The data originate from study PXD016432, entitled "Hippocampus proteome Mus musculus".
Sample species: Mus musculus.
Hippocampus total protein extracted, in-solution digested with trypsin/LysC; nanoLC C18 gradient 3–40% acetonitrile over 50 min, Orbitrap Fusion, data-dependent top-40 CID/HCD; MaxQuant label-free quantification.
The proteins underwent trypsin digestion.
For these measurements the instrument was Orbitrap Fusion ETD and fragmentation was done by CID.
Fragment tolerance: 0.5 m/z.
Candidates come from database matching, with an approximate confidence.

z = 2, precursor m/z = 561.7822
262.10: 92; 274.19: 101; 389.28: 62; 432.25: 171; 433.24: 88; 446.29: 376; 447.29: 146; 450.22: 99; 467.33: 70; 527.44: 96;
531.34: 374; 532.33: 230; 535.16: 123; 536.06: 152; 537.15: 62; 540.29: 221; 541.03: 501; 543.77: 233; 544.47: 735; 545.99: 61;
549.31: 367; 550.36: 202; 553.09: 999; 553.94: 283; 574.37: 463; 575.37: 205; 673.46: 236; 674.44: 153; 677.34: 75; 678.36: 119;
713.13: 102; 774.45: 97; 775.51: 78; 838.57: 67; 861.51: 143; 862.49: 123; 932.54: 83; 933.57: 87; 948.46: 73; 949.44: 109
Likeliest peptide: [Carbamyl]-FASTVQGDVR
Confidence in the match: 90%
Mods: carbamylation on the N-terminus; Elemental formula: C47H75N15O17; Monoisotopic mass: 1121.5465 Da; Precursor mass error: +2.9 ppm; Explained intensity: 52%; Backbone bonds with an ion: 9 of 9; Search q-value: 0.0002; Taxon: Mus musculus; Observed mass: 1121.550 Da
Labelled peaks: 262.10 (b2), 274.19 (y2), 389.28 (y3), 432.25 (b4-H2O), 446.29 (y4), 447.29 (y4+i), 450.22 (b4), 531.34 (b5-H2O), 549.31 (b5), 553.09 (p-H2O(2+)), 574.37 (y5), 575.37 (y5+i), 673.46 (y6), 677.34 (b6), 774.45 (y7), 861.51 (y8), 932.54 (y9), 948.46 (b9)